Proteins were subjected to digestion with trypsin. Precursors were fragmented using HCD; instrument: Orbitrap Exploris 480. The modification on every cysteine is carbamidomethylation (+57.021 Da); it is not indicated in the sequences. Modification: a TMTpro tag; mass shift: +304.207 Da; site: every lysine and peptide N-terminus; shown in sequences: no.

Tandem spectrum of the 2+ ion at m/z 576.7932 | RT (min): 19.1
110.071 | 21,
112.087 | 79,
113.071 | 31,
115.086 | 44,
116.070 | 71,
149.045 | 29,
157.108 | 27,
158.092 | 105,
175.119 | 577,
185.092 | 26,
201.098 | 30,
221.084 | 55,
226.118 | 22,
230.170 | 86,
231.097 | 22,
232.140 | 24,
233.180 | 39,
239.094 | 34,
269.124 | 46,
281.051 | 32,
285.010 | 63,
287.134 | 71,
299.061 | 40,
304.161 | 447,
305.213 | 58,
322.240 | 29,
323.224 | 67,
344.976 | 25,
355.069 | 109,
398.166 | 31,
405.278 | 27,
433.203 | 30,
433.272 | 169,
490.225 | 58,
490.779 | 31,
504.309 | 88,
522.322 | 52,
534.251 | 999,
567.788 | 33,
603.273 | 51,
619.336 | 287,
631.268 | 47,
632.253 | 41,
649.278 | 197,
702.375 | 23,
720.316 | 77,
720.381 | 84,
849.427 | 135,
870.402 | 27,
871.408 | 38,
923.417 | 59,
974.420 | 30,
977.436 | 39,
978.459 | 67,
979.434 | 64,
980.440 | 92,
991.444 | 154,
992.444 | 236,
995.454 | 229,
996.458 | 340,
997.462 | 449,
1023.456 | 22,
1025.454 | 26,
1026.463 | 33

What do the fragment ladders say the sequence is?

The 2+ precursor at m/z 576.7932 corresponds to a neutral mass of 1151.572 Da.

The y ladder begins at 19.018 (water plus a proton) and is read from the C-terminus:
y1 175.119: +156.101 = R
y2 304.161: +129.042 = E
y3 433.203: +129.042 = E
y4 534.251: +101.048 = T
y5 649.278: +115.027 = perhaps D
y6 720.316: +71.038 = A
What remains between the final y ion and the whole peptide (MH+)? 432.26 = Q with the terminal +304.21

b series, read from the N-terminus, beginning at a proton (1.007):
b1 433.272: +432.265 = Q with the terminal +304.21
b2 504.309: +71.037 = A
b3 619.336: +115.027 = perhaps D
b4 720.381: +101.045 = T
b5 849.427: +129.046 = E
b6 978.459: +129.032 = E
Last b ion to MH+ minus water: 156.11 = R

Together the steps give QA<115.027>TEER, with each open stretch written as its mass.

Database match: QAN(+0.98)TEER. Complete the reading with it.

115.027: N(+0.98), 115.027 by calculation
Calculated mass 1151.574 Da; observed 1151.572 Da.

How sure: very strong
Fragment annotation: y1 = 175.119, y2 = 304.161, y3 = 433.203, y4 = 534.251, y5 = 649.278, y6 = 720.316, b1 = 433.272, b2 = 504.309, b3 = 619.336, b4 = 720.381, b5 = 849.427, b6 = 978.459, y1-H2O = 157.108, y1-NH3 = 158.092, y2-NH3 = 287.134, y5-H2O = 631.268, y5-NH3 = 632.253, b4-H2O = 702.375, a1 = 405.278, precursor-H2O 2+ = 567.788, internal TE = 231.097, immonium R-NH3 = 112.087, cleaved tag = 305.213